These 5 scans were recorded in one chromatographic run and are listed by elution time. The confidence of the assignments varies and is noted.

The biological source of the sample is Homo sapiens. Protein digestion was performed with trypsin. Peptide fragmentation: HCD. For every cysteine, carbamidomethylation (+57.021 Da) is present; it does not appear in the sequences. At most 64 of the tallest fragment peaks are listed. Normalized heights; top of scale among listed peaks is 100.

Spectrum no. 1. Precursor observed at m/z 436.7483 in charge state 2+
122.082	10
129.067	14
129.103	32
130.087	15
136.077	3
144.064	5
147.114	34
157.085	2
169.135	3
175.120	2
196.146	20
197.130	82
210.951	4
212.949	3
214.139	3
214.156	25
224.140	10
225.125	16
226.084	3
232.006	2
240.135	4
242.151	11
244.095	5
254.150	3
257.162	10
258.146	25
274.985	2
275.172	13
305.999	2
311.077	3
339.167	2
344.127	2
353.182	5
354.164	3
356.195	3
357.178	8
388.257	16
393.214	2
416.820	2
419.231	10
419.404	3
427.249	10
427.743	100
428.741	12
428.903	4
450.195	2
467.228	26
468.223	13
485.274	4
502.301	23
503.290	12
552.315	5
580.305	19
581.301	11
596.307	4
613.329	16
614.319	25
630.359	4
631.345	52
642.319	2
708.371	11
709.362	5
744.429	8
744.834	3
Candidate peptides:
* QIQ(deam)NLQK (confidence 80%)
* QIQN(deam)LQK (confidence 15%)
From protein: cAMP-dependent protein kinase type I-alpha regulatory subunit (PRKAR1A, P10644)
Marked peaks for the leading candidate:
129.103,y(1)-H2O
130.087,y(1)-NH3
147.114,y(1)
214.156,a(2)
224.140,b(2)-H2O
225.125,b(2)-NH3
242.151,b(2)
244.095,int Q(deam)N
257.162,y(2)-H2O
258.146,y(2)-NH3
275.172,y(2)
353.182,b(3)-H2O
354.164,b(3)-NH3
356.195,int NLQ
357.178,int IQ(deam)N
388.257,y(3)
427.743,precursor-H2O++
467.228,b(4)-H2O
485.274,y(4)-NH3
502.301,y(4)
581.301,b(5)-NH3
614.319,y(5)-NH3
631.345,y(5)
708.371,b(6)-H2O
709.362,b(6)-NH3
744.429,y(6)

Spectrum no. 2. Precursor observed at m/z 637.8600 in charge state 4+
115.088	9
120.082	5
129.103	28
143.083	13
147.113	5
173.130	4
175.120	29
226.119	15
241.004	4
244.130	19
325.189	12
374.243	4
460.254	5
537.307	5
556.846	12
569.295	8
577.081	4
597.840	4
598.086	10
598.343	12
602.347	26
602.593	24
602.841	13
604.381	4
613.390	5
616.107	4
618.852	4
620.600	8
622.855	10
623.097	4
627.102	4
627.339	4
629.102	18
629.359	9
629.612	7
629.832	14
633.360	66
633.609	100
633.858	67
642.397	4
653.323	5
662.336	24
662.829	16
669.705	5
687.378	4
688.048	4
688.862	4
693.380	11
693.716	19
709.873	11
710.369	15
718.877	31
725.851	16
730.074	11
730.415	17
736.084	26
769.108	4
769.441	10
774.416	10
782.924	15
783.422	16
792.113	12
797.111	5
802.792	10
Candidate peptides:
* AATVKAKTNVKLWGIDRDSYRR (confidence 90%)
Formula: C112H186N36O32
Cleavages seen: 10 of 21
From protein: cAMP-dependent protein kinase type I-alpha regulatory subunit (PRKAR1A, P10644)
Stretches of unproven order: K7-V10, G14-R21
Marked peaks:
115.088,a(2)
143.083,b(2)
175.120,y(1)
226.119,b(3)-H2O
244.130,b(3)
325.189,b(4)-H2O
556.846,b(11)++
569.295,y(9)++
577.081,y(19)++++
602.347,y(20)++++
602.593,y(20)++++ iso1
602.841,y(20)++++ iso2
604.381,b(12)-H2O++
613.390,b(12)++
633.360,precursor-H2O++++
633.609,precursor-NH3++++
633.858,precursor-NH3++++ iso1
653.323,y(10)-H2O++
662.336,y(10)++
669.705,y(16)+++
693.380,y(17)+++
693.716,y(17)+++ iso1
709.873,y(11)-H2O++
710.369,y(11)-NH3++
718.877,y(11)++
736.084,y(18)+++
769.108,y(19)+++
769.441,y(19)+++ iso1
774.416,y(12)-NH3++
782.924,y(12)++
783.422,y(12)++ iso1
792.113,b(21)+++
802.792,y(20)+++

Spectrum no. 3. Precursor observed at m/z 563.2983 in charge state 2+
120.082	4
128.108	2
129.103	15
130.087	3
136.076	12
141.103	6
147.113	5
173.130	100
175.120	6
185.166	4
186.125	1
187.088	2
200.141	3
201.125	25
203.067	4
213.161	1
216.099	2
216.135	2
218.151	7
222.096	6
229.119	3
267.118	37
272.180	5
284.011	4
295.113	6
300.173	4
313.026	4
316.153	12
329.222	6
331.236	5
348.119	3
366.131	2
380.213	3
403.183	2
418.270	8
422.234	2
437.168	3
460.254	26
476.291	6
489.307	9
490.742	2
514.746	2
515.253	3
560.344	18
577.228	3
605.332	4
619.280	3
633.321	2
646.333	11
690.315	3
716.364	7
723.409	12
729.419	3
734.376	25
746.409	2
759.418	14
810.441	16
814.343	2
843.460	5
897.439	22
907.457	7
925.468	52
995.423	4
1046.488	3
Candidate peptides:
* SLDSYAASLAK (confidence 99%)
Formula: C49H80N12O18
Cleavages seen: 9 of 10
From protein: G-protein coupled receptor 161 (GPR161, Q8N6U8)
Stretches of unproven order: S1-L2
Marked peaks:
129.103,y(1)-H2O
130.087,y(1)-NH3
136.076,imm(Y)
147.113,y(1)
173.130,a(2)
200.141,y(2)-H2O
201.125,b(2)
203.067,int DS
218.151,y(2)
229.119,int LD
316.153,b(3)
331.236,y(3)
348.119,int DSY-H2O
366.131,int DSY
403.183,b(4)
418.270,y(4)
437.168,int DSYA
489.307,y(5)
560.344,y(6)
619.280,b(6)-H2O
690.315,b(7)-H2O
723.409,y(7)
810.441,y(8)
907.457,y(9)-H2O
925.468,y(9)

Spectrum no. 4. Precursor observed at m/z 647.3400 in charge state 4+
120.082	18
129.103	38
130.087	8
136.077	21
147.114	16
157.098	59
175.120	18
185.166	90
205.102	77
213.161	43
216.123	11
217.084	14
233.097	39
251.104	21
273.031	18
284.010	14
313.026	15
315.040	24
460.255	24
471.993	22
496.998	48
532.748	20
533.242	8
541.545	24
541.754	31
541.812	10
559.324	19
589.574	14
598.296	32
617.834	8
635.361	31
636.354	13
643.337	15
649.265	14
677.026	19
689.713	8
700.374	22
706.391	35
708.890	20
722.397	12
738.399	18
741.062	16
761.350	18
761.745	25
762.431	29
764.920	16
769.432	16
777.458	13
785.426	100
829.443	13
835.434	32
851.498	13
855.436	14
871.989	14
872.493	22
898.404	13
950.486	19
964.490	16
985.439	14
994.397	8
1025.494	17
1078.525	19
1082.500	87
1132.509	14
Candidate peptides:
* TMAALAKAIEKNVLFSHLDDNER (confidence 90%)
Formula: C112H184N32O36S
Cleavages seen: 8 of 22
From protein: cAMP-dependent protein kinase type I-alpha regulatory subunit (PRKAR1A, P10644)
Stretches of unproven order: T1-M2, A3-L5, A6-K7, A8-L14, L18-E22
Marked peaks:
120.082,imm(F)
175.120,y(1)
205.102,a(2)
233.097,b(2)
700.374,y(18)+++
761.350,y(6)
785.426,y(21)+++
898.404,y(7)
950.486,y(16)++
985.439,y(8)
1132.509,y(9)

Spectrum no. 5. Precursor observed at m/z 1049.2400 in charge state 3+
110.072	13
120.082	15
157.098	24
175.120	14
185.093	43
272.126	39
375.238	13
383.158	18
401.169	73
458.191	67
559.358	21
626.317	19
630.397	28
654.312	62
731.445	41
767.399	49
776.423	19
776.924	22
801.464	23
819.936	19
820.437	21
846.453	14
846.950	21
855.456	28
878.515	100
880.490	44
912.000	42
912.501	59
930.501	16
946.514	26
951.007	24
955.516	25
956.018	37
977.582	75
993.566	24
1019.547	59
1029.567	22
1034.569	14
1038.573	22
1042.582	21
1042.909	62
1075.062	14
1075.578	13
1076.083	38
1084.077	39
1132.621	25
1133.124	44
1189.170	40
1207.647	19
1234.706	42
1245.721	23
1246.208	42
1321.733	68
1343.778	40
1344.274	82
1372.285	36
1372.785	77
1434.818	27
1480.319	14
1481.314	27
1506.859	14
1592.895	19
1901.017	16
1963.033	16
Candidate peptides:
* (ac)-SGSEGPVLLLLHGGGHSALSWAVFTAAIISR (confidence 99%)
Formula: C143H225N39O41
Cleavages seen: 20 of 30
From protein: Protein phosphatase methylesterase 1 (PPME1, Q9Y570)
Stretches of unproven order: S1-G2, S3-E4, P6-V7, G13-H16, S17-A18, W21-A22, A27-I28, I29-S30
Marked peaks:
110.072,imm(H)
120.082,imm(F)
175.120,y(1)
375.238,y(3)
559.358,y(5)
630.397,y(6)
731.445,y(7)
878.515,y(8)
951.007,y(19)++
977.582,y(9)
1019.547,y(20)++
1076.083,y(21)++
1132.621,y(22)++
1133.124,y(22)++ iso1
1189.170,y(23)++
1234.706,y(11)
1245.721,y(24)++
1321.733,y(12)
1343.778,y(26)++
1344.274,y(26)++ iso1
1372.285,y(27)++
1372.785,y(27)++ iso1
1434.818,y(13)
1480.319,y(29)++
1592.895,y(15)
1901.017,y(19)